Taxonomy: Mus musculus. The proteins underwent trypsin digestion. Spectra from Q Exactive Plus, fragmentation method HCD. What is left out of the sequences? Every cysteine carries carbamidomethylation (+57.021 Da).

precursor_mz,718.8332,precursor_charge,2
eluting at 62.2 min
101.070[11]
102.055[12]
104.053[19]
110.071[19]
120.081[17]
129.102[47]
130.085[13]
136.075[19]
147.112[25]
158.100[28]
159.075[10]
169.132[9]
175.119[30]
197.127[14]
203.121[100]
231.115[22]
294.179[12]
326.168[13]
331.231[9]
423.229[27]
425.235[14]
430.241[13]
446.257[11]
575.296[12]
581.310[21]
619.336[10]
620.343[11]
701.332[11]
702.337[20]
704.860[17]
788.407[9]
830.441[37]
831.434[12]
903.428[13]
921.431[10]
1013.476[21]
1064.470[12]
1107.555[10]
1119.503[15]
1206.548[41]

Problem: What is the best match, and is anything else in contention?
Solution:
#1 MVSSEDNVEDALK (99%)

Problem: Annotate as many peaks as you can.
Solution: imm E at 102.055; imm M at 104.053; y1-18 at 129.102; y1-17 at 130.085; y1 at 147.112; a2 at 203.121; b2 at 231.115; y3 at 331.231; y4 at 446.257; y5 at 575.296; y7 at 788.407; y8 at 903.428; y10 at 1119.503; y11 at 1206.548

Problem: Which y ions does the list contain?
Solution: y1, y3, y4, y5, y7, y8, y10 and y11.

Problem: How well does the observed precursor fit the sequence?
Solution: Expected m/z 718.8323; deviation +1.2 ppm.

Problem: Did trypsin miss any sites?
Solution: No, none.